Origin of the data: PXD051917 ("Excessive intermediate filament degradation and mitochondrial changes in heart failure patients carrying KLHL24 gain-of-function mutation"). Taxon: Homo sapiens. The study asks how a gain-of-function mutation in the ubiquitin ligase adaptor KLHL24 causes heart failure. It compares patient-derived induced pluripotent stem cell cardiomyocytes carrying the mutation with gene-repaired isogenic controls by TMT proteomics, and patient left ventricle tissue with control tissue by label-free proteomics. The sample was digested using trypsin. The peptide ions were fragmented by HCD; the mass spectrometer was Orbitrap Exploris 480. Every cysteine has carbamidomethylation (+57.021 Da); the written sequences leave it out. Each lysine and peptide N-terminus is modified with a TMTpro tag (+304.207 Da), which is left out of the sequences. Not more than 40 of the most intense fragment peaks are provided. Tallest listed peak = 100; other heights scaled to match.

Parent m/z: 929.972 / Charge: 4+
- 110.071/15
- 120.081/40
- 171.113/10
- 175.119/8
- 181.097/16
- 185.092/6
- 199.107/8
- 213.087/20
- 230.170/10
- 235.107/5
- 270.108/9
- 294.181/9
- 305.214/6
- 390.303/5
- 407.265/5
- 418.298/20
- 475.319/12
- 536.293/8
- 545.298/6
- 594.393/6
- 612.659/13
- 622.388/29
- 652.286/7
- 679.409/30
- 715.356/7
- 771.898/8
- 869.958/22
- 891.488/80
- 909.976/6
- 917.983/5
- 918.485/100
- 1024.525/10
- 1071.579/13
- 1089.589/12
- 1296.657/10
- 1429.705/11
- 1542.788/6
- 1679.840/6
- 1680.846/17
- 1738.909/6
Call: IGFGPDPTFSSCVPDPPVISEEKGPCYR
ID confidence: 0.90
Modifications: only the fixed ones
Elemental formula: C154[13C]14H256N36[15N]4O50S2
Cleavages seen: 13 of 27
Protein: Latent-transforming growth factor beta-binding protein 1 (LTBP1, Q14766)
Location: 654-681
Fragment assignments:
m/z 918.485: y13++
m/z 891.488: b6
m/z 120.081: immonium F
m/z 679.409: b4
m/z 622.388: b3
m/z 869.958: y12++
m/z 213.087: internal-PD
m/z 418.298: b1
m/z 181.097: internal-PT-H2O
m/z 612.659: y13+++
m/z 1071.579: b8-H2O
m/z 475.319: b2
m/z 1089.589: b8
m/z 1429.705: y9
m/z 171.113: internal-PT-CO
m/z 1024.525: y15++
m/z 270.108: internal-GPD
m/z 294.181: internal-PPV
m/z 771.898: y10++
m/z 199.107: internal-PT
m/z 175.119: y1
m/z 652.286: y5
m/z 715.356: y9++
m/z 185.092: internal-PD-CO
m/z 305.214: tag ion
m/z 1542.788: y10
m/z 909.976: y13-NH3++
m/z 594.393: a3
m/z 1738.909: y12
m/z 407.265: internal-PPVI
m/z 235.107: internal-FS
m/z 390.303: a1